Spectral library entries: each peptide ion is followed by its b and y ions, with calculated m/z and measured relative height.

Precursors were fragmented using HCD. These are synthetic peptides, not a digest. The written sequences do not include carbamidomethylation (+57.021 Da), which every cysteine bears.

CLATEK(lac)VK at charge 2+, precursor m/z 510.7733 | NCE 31
147.11 20 y1
246.18 7 y2
338.70 1 y5++
374.22 1 y6++
446.21 1 b4
446.30 13 y3
575.25 1 b5
575.34 11 y4
676.39 33 y5
747.42 100 y6
860.51 12 y7

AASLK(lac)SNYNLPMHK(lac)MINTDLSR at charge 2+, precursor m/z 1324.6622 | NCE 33
175.12 14 y1
230.11 9 b3
375.24 34 y3
490.26 12 y4
705.35 18 y6
757.88 11 y12++
818.44 11 y7
949.48 38 y8
1134.58 9 b10
1149.59 33 y9
1286.65 19 y10
1417.69 14 y11
1514.75 100 y12
1627.83 15 y13

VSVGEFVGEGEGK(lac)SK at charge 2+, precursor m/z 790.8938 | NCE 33
147.11 6 y1
187.11 22 b2
234.14 11 y2
286.18 1 b3
343.20 4 b4
434.26 7 y3
472.24 4 b5
491.28 27 y4
555.28 1 y10++
619.31 4 b6
620.32 7 y5
677.35 33 y6
697.84 1 y13++
806.39 12 y7
863.41 100 y8
962.48 47 y9
1109.55 37 y10
1238.59 9 y11
1295.61 33 y12
1394.68 5 y13
1481.71 3 y14

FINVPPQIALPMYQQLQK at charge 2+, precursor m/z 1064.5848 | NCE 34
147.11 9 y1
261.16 47 b2
275.17 6 y2
375.20 100 b3
388.26 7 y3
474.27 8 b4
516.31 7 y4
644.37 6 y5
807.44 5 y6
827.95 68 y14++
938.48 4 y7
1035.53 91 y8
1148.61 22 y9
1219.65 23 y10
1332.73 8 y11
1460.79 7 y12
1557.85 21 y13
1654.90 61 y14